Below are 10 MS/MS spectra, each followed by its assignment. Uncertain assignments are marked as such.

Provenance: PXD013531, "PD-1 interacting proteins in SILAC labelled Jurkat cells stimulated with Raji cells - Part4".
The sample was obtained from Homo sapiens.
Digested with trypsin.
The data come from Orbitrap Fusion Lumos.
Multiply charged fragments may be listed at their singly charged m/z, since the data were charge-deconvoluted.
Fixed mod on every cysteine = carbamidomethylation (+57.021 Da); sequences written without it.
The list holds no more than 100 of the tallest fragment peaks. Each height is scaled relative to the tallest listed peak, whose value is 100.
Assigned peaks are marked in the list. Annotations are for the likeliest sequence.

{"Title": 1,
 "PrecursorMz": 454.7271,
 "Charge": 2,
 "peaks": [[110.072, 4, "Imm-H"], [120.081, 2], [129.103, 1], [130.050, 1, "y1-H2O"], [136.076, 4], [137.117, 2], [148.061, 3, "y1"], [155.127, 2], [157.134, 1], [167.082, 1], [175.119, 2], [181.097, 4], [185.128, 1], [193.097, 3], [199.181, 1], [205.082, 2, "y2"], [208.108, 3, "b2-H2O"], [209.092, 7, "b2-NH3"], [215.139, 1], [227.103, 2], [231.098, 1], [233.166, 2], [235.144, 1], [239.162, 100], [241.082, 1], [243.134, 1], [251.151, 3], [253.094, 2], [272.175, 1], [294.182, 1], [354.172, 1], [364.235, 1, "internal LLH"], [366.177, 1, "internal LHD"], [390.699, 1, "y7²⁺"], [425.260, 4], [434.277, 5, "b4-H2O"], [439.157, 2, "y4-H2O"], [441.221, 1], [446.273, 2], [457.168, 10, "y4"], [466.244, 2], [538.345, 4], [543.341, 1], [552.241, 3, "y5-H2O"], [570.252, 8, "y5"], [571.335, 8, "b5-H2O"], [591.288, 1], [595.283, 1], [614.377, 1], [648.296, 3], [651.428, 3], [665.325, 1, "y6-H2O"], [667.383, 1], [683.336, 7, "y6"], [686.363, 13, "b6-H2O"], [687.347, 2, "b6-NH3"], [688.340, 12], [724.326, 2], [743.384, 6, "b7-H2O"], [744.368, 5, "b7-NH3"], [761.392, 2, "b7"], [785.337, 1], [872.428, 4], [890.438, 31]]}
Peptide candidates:
* QPLLHDGE	99%
Modified residues: none
Molecular formula: C39H61N11O14
Precursor error: -0.3 ppm
Share of listed intensity explained: 30%
Protein match: Lysosomal membrane ascorbate-dependent ferrireductase CYB561A3 (CYB561A3, Q8NBI2)
Neutral mass: 907.440 Da

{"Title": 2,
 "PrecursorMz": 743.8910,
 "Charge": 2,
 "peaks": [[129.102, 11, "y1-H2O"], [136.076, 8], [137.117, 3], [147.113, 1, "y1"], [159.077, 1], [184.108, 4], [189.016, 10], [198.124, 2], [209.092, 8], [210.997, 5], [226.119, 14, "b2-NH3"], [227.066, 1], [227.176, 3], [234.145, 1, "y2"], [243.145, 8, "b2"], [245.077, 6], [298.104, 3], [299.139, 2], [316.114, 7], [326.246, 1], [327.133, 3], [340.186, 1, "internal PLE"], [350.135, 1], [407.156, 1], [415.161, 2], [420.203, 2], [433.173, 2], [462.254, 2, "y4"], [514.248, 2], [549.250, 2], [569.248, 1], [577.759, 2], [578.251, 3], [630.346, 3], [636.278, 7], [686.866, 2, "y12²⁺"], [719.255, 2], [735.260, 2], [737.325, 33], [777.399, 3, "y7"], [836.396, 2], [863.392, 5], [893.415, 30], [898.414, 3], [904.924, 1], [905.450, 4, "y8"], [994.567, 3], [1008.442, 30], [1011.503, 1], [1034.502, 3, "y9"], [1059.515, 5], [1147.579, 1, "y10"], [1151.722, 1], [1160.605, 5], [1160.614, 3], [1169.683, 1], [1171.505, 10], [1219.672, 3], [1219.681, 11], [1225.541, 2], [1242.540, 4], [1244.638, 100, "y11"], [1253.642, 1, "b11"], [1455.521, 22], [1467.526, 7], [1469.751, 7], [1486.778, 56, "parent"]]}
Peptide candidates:
* NKPLEQSVEDLSK	99%
Modified residues: none
Molecular formula: C63H107N17O24
Precursor error: -0.0 ppm
Share of listed intensity explained: 42%
Protein match: Formin-like protein 1 (FMNL1, O95466)
Neutral mass: 1485.767 Da

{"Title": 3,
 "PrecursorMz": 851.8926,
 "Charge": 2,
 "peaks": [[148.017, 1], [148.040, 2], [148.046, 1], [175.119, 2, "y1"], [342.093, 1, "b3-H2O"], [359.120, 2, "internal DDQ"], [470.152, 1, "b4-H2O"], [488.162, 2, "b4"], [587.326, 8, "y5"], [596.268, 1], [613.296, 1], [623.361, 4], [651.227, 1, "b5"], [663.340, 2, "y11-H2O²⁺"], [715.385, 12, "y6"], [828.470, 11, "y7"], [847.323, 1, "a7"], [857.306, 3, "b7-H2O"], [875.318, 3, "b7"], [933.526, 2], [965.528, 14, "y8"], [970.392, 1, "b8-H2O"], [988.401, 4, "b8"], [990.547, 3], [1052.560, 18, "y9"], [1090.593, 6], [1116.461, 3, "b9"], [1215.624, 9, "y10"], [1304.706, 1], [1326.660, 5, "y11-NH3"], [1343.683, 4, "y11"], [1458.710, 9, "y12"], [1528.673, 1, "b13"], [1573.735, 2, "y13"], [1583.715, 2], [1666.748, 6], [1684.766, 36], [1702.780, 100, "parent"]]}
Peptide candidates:
* EDDQYSHLQGNQLR	99%
Modified residues: none
Molecular formula: C70H107N23O27
Precursor error: -0.0 ppm
Share of listed intensity explained: 76%
Protein match: T-cell surface glycoprotein CD3 gamma chain (CD3G, P09693)
Neutral mass: 1701.771 Da

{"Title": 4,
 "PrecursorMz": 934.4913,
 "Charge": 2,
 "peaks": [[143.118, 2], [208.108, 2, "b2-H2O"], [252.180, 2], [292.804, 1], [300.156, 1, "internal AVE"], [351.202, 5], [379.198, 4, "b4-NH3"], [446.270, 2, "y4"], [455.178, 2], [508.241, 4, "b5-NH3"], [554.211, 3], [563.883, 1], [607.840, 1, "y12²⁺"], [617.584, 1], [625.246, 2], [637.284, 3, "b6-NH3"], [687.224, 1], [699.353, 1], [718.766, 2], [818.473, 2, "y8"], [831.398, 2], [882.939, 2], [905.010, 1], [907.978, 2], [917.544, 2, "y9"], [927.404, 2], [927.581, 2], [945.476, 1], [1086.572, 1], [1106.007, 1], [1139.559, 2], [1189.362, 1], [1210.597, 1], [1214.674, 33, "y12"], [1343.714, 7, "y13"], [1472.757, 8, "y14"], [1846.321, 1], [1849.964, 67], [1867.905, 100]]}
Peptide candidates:
* QPAVEEPAEVTATVLASR	90%
Modified residues: none
Molecular formula: C80H134N22O29
Precursor error: -0.4 ppm
Share of listed intensity explained: 25%
Protein match: Intercellular adhesion molecule 3 (ICAM3, P32942)
Neutral mass: 1866.968 Da

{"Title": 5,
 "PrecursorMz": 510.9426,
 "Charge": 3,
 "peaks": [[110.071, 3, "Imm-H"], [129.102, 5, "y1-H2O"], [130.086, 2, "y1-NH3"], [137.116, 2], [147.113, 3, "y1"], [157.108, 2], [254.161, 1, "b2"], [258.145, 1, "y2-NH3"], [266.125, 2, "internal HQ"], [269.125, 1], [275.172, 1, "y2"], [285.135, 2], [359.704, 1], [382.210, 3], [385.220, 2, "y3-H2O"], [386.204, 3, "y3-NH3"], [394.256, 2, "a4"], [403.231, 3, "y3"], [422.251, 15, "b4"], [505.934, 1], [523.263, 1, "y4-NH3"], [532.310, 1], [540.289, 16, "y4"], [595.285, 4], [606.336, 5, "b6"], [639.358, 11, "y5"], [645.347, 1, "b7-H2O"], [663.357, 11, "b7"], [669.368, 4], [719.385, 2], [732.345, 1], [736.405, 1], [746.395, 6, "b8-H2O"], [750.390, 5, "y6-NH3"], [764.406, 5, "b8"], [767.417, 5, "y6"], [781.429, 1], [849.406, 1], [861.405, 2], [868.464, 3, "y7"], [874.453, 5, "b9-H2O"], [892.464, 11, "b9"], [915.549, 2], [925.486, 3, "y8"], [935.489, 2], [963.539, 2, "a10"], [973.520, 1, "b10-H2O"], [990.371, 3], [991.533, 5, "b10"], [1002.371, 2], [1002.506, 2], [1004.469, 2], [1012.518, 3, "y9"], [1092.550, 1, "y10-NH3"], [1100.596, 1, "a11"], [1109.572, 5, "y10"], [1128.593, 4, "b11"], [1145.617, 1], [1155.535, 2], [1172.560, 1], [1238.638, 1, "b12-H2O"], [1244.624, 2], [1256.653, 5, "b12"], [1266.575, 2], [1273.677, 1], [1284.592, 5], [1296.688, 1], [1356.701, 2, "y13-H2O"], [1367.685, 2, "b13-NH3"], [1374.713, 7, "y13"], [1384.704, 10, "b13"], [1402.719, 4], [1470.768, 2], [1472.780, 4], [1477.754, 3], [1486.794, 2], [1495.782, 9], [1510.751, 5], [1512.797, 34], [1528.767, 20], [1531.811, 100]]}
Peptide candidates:
* RPPAPSGTQVHQQK	99%
Modified residues: none
Molecular formula: C65H107N23O20
Precursor error: -0.2 ppm
Share of listed intensity explained: 44%
Protein match: T-cell surface antigen CD2 (CD2, P06729)
Neutral mass: 1529.806 Da

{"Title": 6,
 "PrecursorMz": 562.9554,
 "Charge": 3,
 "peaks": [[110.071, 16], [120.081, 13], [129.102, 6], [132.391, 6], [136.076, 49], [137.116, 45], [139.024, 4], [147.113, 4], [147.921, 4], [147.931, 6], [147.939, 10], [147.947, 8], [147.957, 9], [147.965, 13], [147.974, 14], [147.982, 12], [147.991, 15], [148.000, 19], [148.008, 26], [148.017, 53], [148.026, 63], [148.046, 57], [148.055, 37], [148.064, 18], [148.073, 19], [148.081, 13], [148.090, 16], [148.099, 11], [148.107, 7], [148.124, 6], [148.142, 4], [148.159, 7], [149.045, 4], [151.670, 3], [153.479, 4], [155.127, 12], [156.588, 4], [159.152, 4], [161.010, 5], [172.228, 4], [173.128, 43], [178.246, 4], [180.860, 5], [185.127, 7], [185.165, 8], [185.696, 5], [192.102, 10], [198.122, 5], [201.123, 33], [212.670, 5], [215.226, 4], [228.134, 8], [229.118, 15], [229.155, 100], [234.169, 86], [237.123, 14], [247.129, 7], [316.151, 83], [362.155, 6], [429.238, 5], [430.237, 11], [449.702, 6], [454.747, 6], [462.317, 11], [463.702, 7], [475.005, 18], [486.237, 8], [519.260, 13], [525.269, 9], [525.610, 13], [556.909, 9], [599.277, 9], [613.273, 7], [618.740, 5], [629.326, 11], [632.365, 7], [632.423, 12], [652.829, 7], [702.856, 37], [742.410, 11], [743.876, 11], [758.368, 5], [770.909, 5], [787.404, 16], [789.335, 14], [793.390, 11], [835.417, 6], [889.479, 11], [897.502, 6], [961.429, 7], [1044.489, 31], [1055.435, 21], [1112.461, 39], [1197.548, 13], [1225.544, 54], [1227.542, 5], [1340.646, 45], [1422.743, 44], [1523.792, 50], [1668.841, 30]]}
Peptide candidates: not identified
Neutral mass: 1685.844 Da

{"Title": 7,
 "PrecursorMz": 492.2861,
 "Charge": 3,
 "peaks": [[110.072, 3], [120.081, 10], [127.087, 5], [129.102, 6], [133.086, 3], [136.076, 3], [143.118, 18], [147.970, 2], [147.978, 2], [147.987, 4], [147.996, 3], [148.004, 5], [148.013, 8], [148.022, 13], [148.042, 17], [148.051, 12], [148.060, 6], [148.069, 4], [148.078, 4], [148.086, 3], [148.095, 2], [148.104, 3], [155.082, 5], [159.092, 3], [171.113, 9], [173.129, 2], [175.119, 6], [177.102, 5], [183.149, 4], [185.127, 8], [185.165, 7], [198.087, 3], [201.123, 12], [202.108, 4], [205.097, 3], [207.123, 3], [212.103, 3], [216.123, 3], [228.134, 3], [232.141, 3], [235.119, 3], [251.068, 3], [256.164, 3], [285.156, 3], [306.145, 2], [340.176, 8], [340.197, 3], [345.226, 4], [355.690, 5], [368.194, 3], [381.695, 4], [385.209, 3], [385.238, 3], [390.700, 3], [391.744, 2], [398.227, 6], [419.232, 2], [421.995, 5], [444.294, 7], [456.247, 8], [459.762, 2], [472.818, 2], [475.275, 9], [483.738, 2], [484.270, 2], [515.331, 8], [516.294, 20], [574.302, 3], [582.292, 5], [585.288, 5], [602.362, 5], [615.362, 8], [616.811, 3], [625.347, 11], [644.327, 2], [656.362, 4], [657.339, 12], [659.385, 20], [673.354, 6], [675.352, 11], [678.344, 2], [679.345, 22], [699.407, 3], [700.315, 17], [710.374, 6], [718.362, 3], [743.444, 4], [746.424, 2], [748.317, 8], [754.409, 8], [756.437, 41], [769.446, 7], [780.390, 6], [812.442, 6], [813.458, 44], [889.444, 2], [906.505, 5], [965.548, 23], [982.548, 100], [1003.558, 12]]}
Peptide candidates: not identified
Neutral mass: 1473.836 Da

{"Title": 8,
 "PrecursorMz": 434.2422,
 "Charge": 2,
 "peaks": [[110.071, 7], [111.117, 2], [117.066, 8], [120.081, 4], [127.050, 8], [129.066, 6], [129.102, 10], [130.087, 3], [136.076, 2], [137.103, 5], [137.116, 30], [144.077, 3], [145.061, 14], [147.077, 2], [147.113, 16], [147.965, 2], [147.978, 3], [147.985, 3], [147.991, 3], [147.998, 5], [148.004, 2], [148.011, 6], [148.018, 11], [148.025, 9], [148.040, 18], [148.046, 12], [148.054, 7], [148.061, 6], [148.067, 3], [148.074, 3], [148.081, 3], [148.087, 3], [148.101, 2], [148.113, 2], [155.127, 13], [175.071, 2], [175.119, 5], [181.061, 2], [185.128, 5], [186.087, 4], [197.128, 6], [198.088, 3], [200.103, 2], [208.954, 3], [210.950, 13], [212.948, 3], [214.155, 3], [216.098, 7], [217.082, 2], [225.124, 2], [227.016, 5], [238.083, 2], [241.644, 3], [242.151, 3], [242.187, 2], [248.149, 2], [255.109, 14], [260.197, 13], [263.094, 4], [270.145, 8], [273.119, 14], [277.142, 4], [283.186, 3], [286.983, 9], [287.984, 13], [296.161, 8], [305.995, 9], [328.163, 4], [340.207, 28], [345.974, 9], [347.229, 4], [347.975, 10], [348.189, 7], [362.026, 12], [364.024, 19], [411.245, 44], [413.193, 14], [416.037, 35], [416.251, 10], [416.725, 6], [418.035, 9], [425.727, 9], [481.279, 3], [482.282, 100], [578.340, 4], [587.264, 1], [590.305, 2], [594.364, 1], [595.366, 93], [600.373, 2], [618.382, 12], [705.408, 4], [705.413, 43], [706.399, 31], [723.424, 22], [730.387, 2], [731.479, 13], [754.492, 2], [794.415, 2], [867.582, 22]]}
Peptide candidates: unassigned
Neutral mass: 866.470 Da

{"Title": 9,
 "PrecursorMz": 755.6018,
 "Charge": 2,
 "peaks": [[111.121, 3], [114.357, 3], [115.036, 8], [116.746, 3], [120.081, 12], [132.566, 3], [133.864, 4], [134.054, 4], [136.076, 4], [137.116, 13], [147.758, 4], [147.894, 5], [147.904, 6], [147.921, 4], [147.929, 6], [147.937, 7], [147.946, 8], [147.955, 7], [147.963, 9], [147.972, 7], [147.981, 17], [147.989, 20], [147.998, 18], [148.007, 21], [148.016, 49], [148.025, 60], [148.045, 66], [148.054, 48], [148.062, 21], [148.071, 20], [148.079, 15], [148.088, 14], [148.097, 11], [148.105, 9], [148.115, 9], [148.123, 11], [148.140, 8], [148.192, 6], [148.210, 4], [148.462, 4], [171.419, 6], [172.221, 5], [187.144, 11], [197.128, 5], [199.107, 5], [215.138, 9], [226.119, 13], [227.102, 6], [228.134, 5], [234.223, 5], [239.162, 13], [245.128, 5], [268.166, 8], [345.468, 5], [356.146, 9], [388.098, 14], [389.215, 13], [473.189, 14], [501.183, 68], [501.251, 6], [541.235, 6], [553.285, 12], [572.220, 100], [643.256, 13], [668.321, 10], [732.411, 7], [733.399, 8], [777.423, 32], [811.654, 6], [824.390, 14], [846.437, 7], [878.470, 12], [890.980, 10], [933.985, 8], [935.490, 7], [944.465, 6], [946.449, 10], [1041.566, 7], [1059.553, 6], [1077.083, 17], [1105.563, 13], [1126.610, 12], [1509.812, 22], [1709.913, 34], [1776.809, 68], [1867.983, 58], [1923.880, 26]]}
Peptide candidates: unassigned
Neutral mass: 1509.189 Da

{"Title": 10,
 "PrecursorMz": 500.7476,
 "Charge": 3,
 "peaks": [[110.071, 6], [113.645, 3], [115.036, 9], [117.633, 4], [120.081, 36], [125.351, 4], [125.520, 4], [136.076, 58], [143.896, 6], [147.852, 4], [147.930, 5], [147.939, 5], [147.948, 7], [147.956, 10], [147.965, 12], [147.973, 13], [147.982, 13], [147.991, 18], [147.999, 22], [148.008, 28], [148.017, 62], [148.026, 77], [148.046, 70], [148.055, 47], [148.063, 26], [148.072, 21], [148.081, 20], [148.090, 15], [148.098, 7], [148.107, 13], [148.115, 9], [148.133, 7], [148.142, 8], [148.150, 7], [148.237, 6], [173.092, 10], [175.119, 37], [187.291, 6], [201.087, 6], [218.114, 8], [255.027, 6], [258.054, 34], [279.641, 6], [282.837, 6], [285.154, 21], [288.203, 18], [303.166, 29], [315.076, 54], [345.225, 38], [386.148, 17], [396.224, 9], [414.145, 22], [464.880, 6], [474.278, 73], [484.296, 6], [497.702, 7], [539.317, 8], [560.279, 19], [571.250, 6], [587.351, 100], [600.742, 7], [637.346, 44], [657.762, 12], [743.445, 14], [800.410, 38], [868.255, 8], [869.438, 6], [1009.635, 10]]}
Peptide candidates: unidentified
Neutral mass: 1499.221 Da